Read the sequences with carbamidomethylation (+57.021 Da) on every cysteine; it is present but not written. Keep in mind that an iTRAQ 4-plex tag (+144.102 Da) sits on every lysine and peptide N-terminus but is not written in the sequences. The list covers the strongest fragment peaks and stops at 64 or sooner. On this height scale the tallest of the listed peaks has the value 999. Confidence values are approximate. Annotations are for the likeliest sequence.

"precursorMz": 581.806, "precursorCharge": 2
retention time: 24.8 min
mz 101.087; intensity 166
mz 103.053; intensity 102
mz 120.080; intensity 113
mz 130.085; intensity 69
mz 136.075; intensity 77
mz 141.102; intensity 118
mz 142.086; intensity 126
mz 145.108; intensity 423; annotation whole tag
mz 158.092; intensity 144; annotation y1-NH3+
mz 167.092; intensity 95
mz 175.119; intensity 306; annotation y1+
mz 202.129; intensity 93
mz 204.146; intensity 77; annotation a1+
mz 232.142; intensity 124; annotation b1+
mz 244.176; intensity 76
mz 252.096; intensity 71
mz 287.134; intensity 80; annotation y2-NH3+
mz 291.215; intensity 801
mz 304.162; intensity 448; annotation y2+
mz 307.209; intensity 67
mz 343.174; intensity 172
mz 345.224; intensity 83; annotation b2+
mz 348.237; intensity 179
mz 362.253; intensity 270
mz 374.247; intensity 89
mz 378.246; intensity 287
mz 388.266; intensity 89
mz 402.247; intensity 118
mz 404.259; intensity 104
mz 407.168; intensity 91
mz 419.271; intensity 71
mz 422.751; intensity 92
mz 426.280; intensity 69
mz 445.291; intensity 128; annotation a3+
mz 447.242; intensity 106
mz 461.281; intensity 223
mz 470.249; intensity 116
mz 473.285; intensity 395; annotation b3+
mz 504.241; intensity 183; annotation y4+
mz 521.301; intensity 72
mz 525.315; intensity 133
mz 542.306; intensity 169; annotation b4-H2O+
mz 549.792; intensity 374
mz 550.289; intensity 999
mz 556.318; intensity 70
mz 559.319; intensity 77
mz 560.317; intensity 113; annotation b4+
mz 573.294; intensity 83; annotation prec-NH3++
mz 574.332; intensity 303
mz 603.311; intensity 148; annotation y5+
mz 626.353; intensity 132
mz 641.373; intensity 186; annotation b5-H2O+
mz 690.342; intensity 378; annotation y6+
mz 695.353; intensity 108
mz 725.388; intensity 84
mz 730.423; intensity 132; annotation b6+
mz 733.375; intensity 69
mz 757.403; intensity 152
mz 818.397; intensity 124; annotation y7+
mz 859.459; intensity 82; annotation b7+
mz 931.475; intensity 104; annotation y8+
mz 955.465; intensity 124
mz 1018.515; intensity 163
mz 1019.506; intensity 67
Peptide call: SLQSVAEER
Certainty: 0.90
Modifications: only the fixed ones
Matched intensity: 36%
Cleavages seen: 8 of 8
Protein's organism: Homo sapiens
Residues whose order the peaks leave open: none

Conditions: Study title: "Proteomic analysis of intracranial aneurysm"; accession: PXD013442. Taxonomy: Homo sapiens. Conditions of this sample: material: brain vessel tissue; groups in itraq mix: control and three intracranial aneurysm subgroups (pooled). The protease used was trypsin. Data were collected with HCD fragmentation on LTQ Orbitrap.